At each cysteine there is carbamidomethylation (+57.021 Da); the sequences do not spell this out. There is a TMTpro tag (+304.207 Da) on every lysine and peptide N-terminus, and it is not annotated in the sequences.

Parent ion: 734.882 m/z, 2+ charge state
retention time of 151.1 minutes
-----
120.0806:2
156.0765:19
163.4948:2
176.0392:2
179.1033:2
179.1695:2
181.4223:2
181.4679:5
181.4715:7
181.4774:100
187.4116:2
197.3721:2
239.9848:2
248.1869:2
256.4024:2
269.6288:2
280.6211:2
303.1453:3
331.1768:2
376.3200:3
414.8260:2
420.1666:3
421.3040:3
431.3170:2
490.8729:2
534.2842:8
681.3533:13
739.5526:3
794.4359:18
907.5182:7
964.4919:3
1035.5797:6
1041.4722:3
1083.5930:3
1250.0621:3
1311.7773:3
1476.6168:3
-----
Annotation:
ion	m/z
y1	156.0765
b4	794.4359
b3	681.3533
b2	534.2842
b5	907.5182
b6	1035.5797
y2	303.1453
F immonium	120.0806
First choice: NDFLIQMFH
ID confidence: high, 99%
Monoisotopic mass: 1467.7505 Da
Intensity explained: 30%
Backbone bonds with an ion: 7 of 8
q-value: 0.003

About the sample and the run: The study covers Homo sapiens and Mus musculus. Experimental condition: run type: fraction series; material: hippocampus; tmt channels: wild type and Crbn knockout mice (4 each); fraction: 4. The digesting enzyme was trypsin. For these measurements the instrument was Orbitrap Eclipse and fragmentation was done by HCD.